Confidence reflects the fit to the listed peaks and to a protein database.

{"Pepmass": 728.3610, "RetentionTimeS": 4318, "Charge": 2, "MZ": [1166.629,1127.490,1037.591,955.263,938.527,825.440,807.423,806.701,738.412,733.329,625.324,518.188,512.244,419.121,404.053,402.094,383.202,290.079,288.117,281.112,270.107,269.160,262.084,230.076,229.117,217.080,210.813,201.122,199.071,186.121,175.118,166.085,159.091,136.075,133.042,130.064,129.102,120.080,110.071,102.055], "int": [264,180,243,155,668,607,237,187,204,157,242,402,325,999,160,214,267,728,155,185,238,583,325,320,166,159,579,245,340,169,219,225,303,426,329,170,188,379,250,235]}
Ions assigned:
102.06  imm E
110.07  imm H
133.04  a1
201.12  int LS
229.12  int EV
262.08  a2
269.16  y2
290.08  b2
383.20  y3
419.12  b3
512.24  y4
518.19  b4
625.32  y5
738.41  y6
807.42  y7-H2O
825.44  y7
938.53  y8
1037.59  y9
1166.63  y10
Suggested sequence: C[+57.0215]EEVLSLLENHL
Match confidence: very strong
Other possibilities: none
Modified residues: carbamidomethylation on C1; Molecular formula: C62H102N16O22S; Share of listed intensity explained: 59%; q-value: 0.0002; Measured neutral mass: 1454.707 Da

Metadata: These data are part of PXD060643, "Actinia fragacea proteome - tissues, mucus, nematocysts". This one is from Actinia fragacea. Sample details: extract: SDT buffer protein extract, trypsin digest. Enzymatic digestion was performed using trypsin. The mass spectrometer was Q Exactive HF.